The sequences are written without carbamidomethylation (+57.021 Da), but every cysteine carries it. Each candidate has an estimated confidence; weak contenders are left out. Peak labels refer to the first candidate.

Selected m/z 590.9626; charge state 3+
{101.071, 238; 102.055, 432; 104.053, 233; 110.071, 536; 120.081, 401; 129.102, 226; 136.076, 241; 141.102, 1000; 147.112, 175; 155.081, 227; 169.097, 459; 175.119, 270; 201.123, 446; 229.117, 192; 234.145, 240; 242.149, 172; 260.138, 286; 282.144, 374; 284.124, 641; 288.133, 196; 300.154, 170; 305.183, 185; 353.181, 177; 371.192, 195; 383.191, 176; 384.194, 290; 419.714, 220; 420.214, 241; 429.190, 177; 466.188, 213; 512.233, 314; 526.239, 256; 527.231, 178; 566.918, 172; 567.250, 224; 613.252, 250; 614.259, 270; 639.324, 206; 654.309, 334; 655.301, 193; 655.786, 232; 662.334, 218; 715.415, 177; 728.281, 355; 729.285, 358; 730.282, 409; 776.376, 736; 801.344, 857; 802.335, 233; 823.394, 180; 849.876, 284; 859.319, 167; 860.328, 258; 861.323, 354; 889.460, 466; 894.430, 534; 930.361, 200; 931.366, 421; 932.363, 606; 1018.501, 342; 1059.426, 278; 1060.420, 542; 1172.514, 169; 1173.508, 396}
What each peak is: 147.11 [y_1], 234.15 [y_2], 305.18 [y_3], 662.33 [y_6], 776.38 [y_7], 889.46 [y_8], 1018.50 [y_9], 229.12 [b_2], 300.15 [b_3], 371.19 [b_4], 654.31 [b_7], 129.10 [y_1-H2O], 282.14 [b_3-H2O], 353.18 [b_4-H2O], 102.06 [a_1], 201.12 [a_2], 242.15 [VAA internal], 284.12 [PAD internal], 383.19 [PADV internal], 512.23 [PADVE internal]
Putative peptide: EVAAPADVEINDELASK
Estimated confidence: very strong, 99%
PTMs: none; Molecular formula: C75H123N19O30; Monoisotopic mass: 1769.8683 Da; Share of listed intensity explained: 31%; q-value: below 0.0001; Precursor neutral mass: 1769.866 Da; Order taken from the database: E1-V2, P5-D7, D12-L14
Likely co-fragmented peptide: APGYAHLQAMDFMCR (3+), giving 169.10 [b_2], 175.12 [y_1], 466.19 [y_3], 728.28 [y_5], 859.32 [y_6], 930.36 [y_7]

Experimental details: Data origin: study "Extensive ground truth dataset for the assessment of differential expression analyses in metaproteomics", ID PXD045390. Proteins were proteolysed with trypsin. Fragment spectra were generated by HCD and measured on Orbitrap Exploris 480.